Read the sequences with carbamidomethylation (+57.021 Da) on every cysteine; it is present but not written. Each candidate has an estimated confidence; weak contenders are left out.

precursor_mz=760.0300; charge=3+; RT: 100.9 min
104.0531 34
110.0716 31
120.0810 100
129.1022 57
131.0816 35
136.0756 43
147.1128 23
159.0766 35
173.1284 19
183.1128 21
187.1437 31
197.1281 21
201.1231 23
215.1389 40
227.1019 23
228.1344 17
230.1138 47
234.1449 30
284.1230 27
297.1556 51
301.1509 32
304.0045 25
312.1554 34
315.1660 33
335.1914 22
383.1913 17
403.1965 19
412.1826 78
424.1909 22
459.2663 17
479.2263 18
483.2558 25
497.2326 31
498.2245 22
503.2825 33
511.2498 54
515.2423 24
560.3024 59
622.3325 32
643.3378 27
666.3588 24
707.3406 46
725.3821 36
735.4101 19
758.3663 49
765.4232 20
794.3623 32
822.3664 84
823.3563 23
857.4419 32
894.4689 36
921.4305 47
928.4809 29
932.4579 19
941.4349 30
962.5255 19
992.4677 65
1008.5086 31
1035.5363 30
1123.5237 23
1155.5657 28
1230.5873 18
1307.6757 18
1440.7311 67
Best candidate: ITPAQDVPEGFMAVDM[Oxidation]GPATSK, 0.99
Modifications: oxidation on M16
Molecular formula: C98H156N24O34S2
Mass error: +1.1 ppm
Explained intensity: 55%
Bonds covered: 13 of 21
Protein's organism: Helicobacter cinaedi
Observed mass: 2277.068 Da
Order not shown by the fragments: I1-T2, P3-V7, P8-G10, P18-A19
Peak identities:
104.0531 34 M immonium
110.0716 31 none
120.0810 100 F immonium
129.1022 57 y(1)-H2O
131.0816 35 none
136.0756 43 none
147.1128 23 y(1)
159.0766 35 none
173.1284 19 none
183.1128 21 none
187.1437 31 a(2)
197.1281 21 b(2)-H2O
201.1231 23 none
215.1389 40 b(2)
227.1019 23 none
228.1344 17 none
230.1138 47 none
234.1449 30 y(2)
284.1230 27 int PEG
297.1556 51 int PAQ
301.1509 32 none
304.0045 25 none
312.1554 34 int DVP
315.1660 33 none
335.1914 22 y(3)
383.1913 17 int VPEG
403.1965 19 none
412.1826 78 int PAQD
424.1909 22 none
459.2663 17 none
479.2263 18 none
483.2558 25 none
497.2326 31 none
498.2245 22 none
503.2825 33 y(5)
511.2498 54 int PAQDV
515.2423 24 none
560.3024 59 y(6)
622.3325 32 none
643.3378 27 y(7)-CH4SO
666.3588 24 none
707.3406 46 y(7)
725.3821 36 b(7)
735.4101 19 none
758.3663 49 y(8)-CH4SO
765.4232 20 none
794.3623 32 none
822.3664 84 y(8)
823.3563 23 none
857.4419 32 y(9)-CH4SO
894.4689 36 none
921.4305 47 y(9)
928.4809 29 none
932.4579 19 none
941.4349 30 none
962.5255 19 none
992.4677 65 y(10)
1008.5086 31 b(10)
1035.5363 30 none
1123.5237 23 y(11)
1155.5657 28 b(11)
1230.5873 18 none
1307.6757 18 none
1440.7311 67 none

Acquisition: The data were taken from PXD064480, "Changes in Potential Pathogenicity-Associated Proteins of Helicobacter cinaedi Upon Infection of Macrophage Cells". Sampled organism(s): Helicobacter cinaedi CCUG 18818 = ATCC BAA-847. Experimental condition: strain: ATCC BAA-847. Protease for the digest: trypsin. The instrument in this experiment was Q Exactive HF.